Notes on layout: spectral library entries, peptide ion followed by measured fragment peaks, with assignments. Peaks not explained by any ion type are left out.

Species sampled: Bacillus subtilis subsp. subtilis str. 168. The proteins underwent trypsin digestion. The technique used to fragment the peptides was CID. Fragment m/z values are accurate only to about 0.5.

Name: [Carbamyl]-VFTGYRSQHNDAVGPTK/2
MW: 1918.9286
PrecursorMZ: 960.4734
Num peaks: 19
402.3 404 y4
501.5 159 y5
572.4 999 y6
675.0 135 b11++
788.6 183 b14++
801.3 210 y8
854.5 223 b7
889.7 660 y16++
951.8 191 prec-H2O++
982.6 178 b8
1119.6 264 b9
1136.6 129 y11-NH3
1153.6 131 y11
1348.7 602 b11
1349.7 310 b11 13C
1419.8 138 b12
1518.9 928 b13
1519.9 368 b13 13C
1575.9 189 b14
Match confidence: 0.85

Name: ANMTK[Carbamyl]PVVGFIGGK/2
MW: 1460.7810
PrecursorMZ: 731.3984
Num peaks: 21
400.3 22 b4-H2O
418.2 37 b4
503.3 26 y5-H2O
522.9 27 y10++
571.3 160 b5-H2O
578.4 142 y6
589.3 122 b5
638.8 144 y12++
677.5 75 y7
722.2 117 prec-H2O++
785.4 17 b7
866.6 24 b8-H2O
867.5 38 b8-NH3
873.5 999 y9
874.4 73 y9 13C
884.5 62 b8
1044.6 119 y10
1088.7 22 b10
1128.8 21 y11-NH3
1145.6 92 y11
1184.7 23 b11-NH3
Match confidence: 0.90